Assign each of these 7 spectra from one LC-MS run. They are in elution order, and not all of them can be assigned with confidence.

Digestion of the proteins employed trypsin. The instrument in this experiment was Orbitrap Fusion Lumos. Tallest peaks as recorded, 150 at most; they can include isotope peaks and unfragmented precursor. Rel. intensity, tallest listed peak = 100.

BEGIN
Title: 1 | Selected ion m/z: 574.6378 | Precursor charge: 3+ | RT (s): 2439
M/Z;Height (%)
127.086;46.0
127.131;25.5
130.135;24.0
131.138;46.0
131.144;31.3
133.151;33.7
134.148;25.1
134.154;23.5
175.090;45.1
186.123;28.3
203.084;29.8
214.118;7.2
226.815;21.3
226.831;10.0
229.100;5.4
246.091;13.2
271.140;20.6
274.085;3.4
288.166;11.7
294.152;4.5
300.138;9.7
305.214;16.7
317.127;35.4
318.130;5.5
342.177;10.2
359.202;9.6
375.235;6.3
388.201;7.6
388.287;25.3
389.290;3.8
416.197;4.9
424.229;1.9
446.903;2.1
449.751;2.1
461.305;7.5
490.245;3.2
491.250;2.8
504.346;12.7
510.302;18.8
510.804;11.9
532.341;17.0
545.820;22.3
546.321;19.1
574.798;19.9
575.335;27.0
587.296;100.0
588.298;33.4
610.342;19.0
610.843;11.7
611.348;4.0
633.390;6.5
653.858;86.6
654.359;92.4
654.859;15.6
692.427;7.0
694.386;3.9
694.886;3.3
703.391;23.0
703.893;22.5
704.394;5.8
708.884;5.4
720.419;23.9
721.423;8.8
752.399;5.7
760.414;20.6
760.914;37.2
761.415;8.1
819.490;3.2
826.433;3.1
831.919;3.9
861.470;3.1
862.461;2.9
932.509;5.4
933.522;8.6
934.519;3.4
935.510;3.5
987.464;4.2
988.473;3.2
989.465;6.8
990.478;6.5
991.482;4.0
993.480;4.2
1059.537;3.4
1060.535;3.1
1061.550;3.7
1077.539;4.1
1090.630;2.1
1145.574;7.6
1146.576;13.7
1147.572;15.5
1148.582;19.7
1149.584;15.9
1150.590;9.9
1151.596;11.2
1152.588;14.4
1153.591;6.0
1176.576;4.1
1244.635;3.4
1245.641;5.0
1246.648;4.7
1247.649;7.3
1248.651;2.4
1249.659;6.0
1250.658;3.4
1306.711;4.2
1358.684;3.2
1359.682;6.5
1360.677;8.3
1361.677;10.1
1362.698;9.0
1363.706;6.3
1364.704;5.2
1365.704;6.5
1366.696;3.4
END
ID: AMNVSEAK[TMTpro]PMAP[Oxidation]R
Confidence: 0.99
Assigned peaks: 288.17 (y2); 359.20 (y3); 490.25 (y4); 587.30 (y5); 294.15 (y5(2+)); 510.30 (y6(2+)); 1090.63 (y7); 545.82 (y7(2+)); 610.34 (y8(2+)); 1306.71 (y9); 653.86 (y9(2+)); 703.39 (y10(2+)); 760.41 (y11(2+)); 203.08 (b2); 317.13 (b3); 416.20 (b4); 271.14 (y2-17); 342.18 (y3-17); 694.39 (y10-18(2+)); 175.09 (a2); 388.20 (a4); 186.12 (internal NV-28); 214.12 (internal NV); 229.10 (internal PM); 246.09 (internal MN); 300.14 (internal PMA); 504.35 (internal AK[TMTpro]); 633.39 (internal EAK[TMTpro]); 720.42 (internal SEAK[TMTpro]); 305.21 (cleaved tag); 127.13 (reporter); 130.14 (reporter); 131.14 (reporter); 131.14 (reporter); 133.15 (reporter); 134.15 (reporter); 134.15 (reporter); 318.13 (b3 M+1); 510.80 (y6(2+) M+1); 546.32 (y7(2+) M+1); 588.30 (y5 M+1); 610.84 (y8(2+) M+1); 611.35 (y8(2+) M+2); 654.36 (y9(2+) M+1); 654.86 (y9(2+) M+2); 694.89 (y10-18(2+) M+1); 703.89 (y10(2+) M+1); 704.39 (y10(2+) M+2); 721.42 (internal SEAK[TMTpro] M+1); 760.91 (y11(2+) M+1); 761.42 (y11(2+) M+2)

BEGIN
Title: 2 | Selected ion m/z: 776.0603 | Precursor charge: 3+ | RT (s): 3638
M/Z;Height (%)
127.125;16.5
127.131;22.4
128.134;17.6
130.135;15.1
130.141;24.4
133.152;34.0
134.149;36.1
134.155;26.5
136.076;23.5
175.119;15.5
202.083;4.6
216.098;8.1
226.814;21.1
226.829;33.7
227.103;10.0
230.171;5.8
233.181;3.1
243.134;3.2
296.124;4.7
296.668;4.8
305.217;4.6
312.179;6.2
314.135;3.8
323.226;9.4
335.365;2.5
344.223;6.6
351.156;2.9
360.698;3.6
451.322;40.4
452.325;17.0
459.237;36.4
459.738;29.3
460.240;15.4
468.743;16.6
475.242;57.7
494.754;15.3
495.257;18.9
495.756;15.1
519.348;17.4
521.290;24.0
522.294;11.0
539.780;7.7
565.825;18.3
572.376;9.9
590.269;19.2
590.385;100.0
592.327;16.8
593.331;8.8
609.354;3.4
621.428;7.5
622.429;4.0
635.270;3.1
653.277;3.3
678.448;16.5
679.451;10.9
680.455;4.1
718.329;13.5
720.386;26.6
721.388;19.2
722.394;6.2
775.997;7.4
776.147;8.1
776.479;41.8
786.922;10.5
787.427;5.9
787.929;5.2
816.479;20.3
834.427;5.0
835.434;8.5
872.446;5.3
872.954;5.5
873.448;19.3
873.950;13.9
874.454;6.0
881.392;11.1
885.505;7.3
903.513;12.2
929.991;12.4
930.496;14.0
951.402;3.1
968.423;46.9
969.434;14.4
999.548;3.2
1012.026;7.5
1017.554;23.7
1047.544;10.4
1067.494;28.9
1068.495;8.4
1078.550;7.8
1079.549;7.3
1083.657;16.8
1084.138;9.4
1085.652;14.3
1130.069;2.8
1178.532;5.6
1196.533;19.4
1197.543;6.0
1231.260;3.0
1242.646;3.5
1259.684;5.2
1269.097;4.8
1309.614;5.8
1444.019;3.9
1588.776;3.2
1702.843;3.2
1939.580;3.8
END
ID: [TMTpro]-LTAPESNLEVSYQN[Deamidated]YHR
Confidence: 0.99
Assigned peaks: 175.12 (y1); 312.18 (y2); 475.24 (y3); 590.27 (y4); 718.33 (y5); 881.39 (y6); 968.42 (y7); 1067.49 (y8); 1196.53 (y9); 1309.61 (y10); 519.35 (b2); 590.39 (b3); 816.48 (b5); 903.51 (b6); 1017.55 (b7); 1259.68 (b9); 351.16 (y5-17(2+)); 951.40 (y7-17); 1178.53 (y9-18); 572.38 (b3-18); 885.51 (b6-18); 999.55 (b7-18); 1242.65 (b9-17); 202.08 (internal SN); 227.10 (internal PE); 243.13 (internal LE); 296.12 (internal PES-18); 314.14 (internal PES); 136.08 (Y immonium); 305.22 (cleaved tag); 127.13 (reporter); 127.13 (reporter); 128.13 (reporter); 130.14 (reporter); 130.14 (reporter); 133.15 (reporter); 134.15 (reporter); 134.16 (reporter); 969.43 (y7 M+1); 1068.50 (y8 M+1); 1197.54 (y9 M+1)

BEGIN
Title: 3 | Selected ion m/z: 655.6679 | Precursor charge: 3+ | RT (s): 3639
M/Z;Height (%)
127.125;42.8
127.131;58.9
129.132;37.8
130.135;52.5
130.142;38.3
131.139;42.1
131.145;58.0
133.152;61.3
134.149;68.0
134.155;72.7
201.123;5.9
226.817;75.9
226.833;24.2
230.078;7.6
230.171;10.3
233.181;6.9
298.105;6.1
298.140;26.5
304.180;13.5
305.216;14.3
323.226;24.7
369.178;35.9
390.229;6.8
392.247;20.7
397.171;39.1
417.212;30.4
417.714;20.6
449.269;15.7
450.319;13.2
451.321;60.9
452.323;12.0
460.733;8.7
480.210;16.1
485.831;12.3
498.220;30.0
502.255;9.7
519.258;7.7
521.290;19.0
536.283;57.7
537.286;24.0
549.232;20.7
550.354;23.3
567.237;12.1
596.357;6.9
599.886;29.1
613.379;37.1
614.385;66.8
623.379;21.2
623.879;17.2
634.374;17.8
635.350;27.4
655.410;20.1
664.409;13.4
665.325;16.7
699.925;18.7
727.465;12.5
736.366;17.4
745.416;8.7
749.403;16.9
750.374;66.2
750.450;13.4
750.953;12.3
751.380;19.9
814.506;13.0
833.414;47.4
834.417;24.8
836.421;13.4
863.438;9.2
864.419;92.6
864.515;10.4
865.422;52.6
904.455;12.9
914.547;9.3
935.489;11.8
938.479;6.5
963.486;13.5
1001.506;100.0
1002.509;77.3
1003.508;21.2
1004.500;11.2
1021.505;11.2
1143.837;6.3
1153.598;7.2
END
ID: [TMTpro]-SGWDNVPAPAEPTYR at M+1
Confidence: 0.99
Assigned peaks: 536.28 (y4); 665.33 (y5); 736.37 (y6); 833.41 (y7); 417.21 (y7(2+)); 904.46 (y8); 1001.51 (y9); 392.25 (b1); 449.27 (b2); 635.35 (b3); 750.37 (b4); 864.42 (b5); 963.49 (b6); 519.26 (y4-17); 836.42 (a5); 935.49 (a6); 298.14 (internal PAE); 369.18 (internal APAE); 305.22 (cleaved tag); 127.13 (reporter); 127.13 (reporter); 129.13 (reporter); 130.14 (reporter); 130.14 (reporter); 131.14 (reporter); 131.15 (reporter); 133.15 (reporter); 134.15 (reporter); 134.16 (reporter); 417.71 (y7(2+) M+1); 537.29 (y4 M+1); 751.38 (b4 M+1); 834.42 (y7 M+1); 865.42 (b5 M+1); 1002.51 (y9 M+1); 1003.51 (y9 M+2)

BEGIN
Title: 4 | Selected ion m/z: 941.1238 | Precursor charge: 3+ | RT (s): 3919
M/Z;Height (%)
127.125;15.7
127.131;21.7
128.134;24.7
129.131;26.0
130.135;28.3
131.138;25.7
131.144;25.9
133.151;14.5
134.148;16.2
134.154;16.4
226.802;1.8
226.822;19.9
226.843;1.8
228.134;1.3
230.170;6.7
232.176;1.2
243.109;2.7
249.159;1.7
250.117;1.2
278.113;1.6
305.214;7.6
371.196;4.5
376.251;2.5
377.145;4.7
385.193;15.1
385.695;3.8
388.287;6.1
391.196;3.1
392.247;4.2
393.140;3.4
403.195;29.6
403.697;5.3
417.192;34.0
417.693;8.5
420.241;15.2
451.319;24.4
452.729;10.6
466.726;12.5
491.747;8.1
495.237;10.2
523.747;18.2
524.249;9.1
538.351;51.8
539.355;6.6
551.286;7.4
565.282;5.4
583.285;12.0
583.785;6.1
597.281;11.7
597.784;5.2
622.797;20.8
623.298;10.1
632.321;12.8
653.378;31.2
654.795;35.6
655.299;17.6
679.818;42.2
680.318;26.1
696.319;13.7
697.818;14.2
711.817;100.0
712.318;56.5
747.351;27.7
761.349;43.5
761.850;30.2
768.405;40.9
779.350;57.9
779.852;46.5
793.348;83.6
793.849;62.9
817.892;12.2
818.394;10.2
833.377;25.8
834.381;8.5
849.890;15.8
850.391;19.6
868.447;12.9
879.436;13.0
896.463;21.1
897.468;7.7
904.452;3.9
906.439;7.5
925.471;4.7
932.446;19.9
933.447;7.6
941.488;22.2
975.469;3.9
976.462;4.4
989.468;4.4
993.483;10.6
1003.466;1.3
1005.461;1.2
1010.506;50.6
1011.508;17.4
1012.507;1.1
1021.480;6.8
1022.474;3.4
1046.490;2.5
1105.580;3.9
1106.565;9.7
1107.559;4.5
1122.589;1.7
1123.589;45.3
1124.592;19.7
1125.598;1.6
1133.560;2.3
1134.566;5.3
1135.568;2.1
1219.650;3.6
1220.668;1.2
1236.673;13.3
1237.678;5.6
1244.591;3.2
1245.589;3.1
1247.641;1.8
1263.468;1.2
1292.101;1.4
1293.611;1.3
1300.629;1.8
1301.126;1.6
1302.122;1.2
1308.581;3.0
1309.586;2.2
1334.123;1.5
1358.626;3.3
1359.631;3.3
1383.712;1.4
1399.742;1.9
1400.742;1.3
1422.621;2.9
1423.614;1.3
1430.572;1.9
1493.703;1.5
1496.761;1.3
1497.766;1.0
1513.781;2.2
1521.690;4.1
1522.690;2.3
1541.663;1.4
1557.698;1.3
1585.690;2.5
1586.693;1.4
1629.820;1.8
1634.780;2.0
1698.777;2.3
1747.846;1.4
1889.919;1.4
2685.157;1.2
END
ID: unknown

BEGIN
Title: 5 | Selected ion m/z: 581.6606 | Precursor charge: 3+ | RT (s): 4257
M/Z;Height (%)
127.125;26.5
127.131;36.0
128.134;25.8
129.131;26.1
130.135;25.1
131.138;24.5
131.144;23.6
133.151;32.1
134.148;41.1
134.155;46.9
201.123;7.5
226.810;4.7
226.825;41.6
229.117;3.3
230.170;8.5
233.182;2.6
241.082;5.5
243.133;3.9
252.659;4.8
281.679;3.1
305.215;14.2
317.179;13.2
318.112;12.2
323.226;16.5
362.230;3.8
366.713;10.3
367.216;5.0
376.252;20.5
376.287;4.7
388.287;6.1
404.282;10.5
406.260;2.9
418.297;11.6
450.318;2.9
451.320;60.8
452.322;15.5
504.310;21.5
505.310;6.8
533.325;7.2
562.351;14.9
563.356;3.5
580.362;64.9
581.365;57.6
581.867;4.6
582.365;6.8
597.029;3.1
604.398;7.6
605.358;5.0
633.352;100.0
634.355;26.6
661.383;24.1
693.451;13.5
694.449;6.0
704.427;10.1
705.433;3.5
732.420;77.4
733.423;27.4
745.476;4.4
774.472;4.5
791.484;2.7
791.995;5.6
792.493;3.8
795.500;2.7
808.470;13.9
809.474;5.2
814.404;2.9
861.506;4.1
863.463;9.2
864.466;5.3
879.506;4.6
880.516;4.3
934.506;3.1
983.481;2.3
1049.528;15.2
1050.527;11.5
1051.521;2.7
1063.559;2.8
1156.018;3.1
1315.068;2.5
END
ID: [TMTpro]-AQEVMADLEK[TMTpro] at M+1
Confidence: 0.99
Assigned peaks: 451.32 (y1); 693.45 (y3); 808.47 (y4); 879.51 (y5); 376.25 (b1); 504.31 (b2); 633.35 (b3); 732.42 (b4); 863.46 (b5); 934.51 (b6); 1049.53 (b7); 562.35 (y2-18); 281.68 (y2-18(2+)); 861.51 (y5-18); 605.36 (a3); 704.43 (a4); 201.12 (internal EV-28); 229.12 (internal EV); 243.13 (internal LE); 318.11 (internal MAD); 305.22 (cleaved tag); 127.13 (reporter); 127.13 (reporter); 128.13 (reporter); 129.13 (reporter); 130.14 (reporter); 131.14 (reporter); 131.14 (reporter); 133.15 (reporter); 134.15 (reporter); 134.16 (reporter); 452.32 (y1 M+1); 505.31 (b2 M+1); 563.36 (y2-18 M+1); 634.36 (b3 M+1); 694.45 (y3 M+1); 705.43 (a4 M+1); 733.42 (b4 M+1); 809.47 (y4 M+1); 864.47 (b5 M+1); 880.52 (y5 M+1); 1050.53 (b7 M+1)

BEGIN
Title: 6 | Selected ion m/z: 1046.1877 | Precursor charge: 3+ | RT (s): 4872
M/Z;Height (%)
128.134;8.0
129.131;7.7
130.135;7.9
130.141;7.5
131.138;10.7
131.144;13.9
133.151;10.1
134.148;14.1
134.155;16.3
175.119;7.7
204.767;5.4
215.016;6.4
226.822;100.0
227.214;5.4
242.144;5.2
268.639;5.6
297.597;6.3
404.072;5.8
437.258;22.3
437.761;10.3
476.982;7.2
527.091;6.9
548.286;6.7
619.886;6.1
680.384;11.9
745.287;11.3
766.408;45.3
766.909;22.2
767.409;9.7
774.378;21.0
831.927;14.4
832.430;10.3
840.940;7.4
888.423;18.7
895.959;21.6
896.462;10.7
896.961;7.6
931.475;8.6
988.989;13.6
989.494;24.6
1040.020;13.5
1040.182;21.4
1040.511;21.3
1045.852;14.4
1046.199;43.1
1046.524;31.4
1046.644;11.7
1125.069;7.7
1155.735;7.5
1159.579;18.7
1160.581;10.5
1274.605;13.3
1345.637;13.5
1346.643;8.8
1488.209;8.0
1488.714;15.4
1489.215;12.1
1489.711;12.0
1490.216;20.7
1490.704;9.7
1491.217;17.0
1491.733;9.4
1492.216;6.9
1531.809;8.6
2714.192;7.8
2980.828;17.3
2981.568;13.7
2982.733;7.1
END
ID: [TMTpro]-SLRPDLMIEGDMQADTAVNPEIMER at M+1
Confidence: 0.90
Assigned peaks: 175.12 (y1); 548.29 (y4); 774.38 (y6); 888.42 (y7); 1159.58 (y10); 1274.61 (y11); 1345.64 (y12); 437.26 (b5(2+)); 680.38 (b9(2+)); 1531.81 (b11); 766.41 (b11(2+)); 831.93 (b12(2+)); 895.96 (b13(2+)); 931.48 (b14(2+)); 988.99 (b15(2+)); 1040.18 (p-17(3+)); 1045.85 (p(3+)); 128.13 (reporter); 129.13 (reporter); 130.14 (reporter); 130.14 (reporter); 131.14 (reporter); 131.14 (reporter); 133.15 (reporter); 134.15 (reporter); 134.16 (reporter); 437.76 (b5(2+) M+1); 766.91 (b11(2+) M+1); 767.41 (b11(2+) M+2); 832.43 (b12(2+) M+1); 896.46 (b13(2+) M+1); 896.96 (b13(2+) M+2); 989.49 (b15(2+) M+1); 1040.51 (p-17(3+) M+1); 1160.58 (y10 M+1); 1346.64 (y12 M+1)

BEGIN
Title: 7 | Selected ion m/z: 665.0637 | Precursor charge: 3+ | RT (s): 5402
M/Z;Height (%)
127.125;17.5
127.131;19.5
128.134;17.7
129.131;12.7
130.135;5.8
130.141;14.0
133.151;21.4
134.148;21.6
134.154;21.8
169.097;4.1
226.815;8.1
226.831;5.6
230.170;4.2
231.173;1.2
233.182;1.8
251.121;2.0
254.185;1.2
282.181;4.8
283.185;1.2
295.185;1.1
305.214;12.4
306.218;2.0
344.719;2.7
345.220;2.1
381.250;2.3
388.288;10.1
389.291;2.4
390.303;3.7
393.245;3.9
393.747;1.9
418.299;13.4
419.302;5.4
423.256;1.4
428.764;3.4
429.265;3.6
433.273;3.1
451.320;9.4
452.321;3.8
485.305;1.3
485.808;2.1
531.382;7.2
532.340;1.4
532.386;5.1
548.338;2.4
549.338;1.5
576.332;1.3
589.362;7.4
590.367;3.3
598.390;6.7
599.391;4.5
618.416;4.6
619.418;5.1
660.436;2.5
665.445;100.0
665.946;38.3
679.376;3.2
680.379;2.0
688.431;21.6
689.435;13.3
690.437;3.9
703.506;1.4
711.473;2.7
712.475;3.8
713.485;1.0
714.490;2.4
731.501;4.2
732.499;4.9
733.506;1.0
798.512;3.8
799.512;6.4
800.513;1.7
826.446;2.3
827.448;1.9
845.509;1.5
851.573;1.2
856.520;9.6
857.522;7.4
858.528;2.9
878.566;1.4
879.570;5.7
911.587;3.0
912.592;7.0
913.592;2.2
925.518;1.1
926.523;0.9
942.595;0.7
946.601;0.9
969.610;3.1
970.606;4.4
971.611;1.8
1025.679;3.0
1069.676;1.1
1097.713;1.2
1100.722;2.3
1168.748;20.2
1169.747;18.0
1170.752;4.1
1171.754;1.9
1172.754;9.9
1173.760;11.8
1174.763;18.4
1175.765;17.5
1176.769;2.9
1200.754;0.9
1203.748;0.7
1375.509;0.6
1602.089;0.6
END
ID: [TMTpro]-QVGVPALVVFMN[Ammonia-loss]K[TMTpro]
Confidence: 0.75
Assigned peaks: 451.32 (y1); 548.34 (y2); 679.38 (y3); 826.45 (y4); 925.52 (y5); 433.27 (b1); 532.34 (b2); 589.36 (b3); 688.43 (b4); 856.52 (b6); 969.61 (b7); 660.44 (a4); 282.18 (internal PAL); 381.25 (internal VPAL); 305.21 (cleaved tag); 127.13 (reporter); 127.13 (reporter); 128.13 (reporter); 129.13 (reporter); 130.14 (reporter); 130.14 (reporter); 133.15 (reporter); 134.15 (reporter); 134.15 (reporter); 283.19 (internal PAL M+1); 306.22 (cleaved tag M+1); 452.32 (y1 M+1); 549.34 (y2 M+1); 590.37 (b3 M+1); 680.38 (y3 M+1); 689.44 (b4 M+1); 690.44 (b4 M+2); 827.45 (y4 M+1); 857.52 (b6 M+1); 858.53 (b6 M+2); 926.52 (y5 M+1)